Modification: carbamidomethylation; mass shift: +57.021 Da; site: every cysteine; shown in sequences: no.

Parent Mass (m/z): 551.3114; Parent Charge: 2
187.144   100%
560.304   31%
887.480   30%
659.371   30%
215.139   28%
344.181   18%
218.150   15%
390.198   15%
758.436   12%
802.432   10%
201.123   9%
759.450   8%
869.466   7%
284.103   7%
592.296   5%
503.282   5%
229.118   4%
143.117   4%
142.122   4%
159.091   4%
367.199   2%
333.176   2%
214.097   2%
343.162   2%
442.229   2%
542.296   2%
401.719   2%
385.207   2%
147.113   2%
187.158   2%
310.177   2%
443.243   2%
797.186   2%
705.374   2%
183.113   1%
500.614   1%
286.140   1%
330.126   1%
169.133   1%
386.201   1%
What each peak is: 147.113 = y1+ +K | 218.150 = y2+ +A | 333.176 = y3+ +D | 390.198 = y4+ +G | 503.282 = y5+ +I | 560.304 = y6+ +G | 659.371 = y7+ +V | 758.436 = y8+ +V | 887.480 = y9+ +E | 215.139 = b2+ +TI | 344.181 = b3+ +E | 201.123 = y2-NH3+ | 869.466 = y9-H2O+ | 187.144 = a2+ | 229.118 = int EV | 286.140 = int IGD | 343.162 = int GIGD | 385.207 = int EVVG
Ranking:
#1 TIEVVGIGDAK (near certain)
Mods: none | Calculated monoisotopic mass: 1100.6077 Da | Share of listed intensity explained: 82% | Bonds covered: 9 of 10 | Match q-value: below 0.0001 | From protein: Uncharacterized protein (Bd0674, Q6MQ13) | Position in protein: 174-184 | Species: Bdellovibrio bacteriovorus | Observed mass: 1100.608 Da | Order not fixed by the main ion series: T1-I2

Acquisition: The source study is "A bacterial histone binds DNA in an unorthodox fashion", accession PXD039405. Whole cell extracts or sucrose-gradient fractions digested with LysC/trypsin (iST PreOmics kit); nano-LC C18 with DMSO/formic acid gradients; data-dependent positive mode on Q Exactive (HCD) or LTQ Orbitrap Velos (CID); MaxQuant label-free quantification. The sample: organism: Bdellovibrio bacteriovorus; material: cells; extract: whole cell extract; method: Q Exactive, HCD, 120 min gradient. Protease for the digest: trypsin. Fragmented by HCD.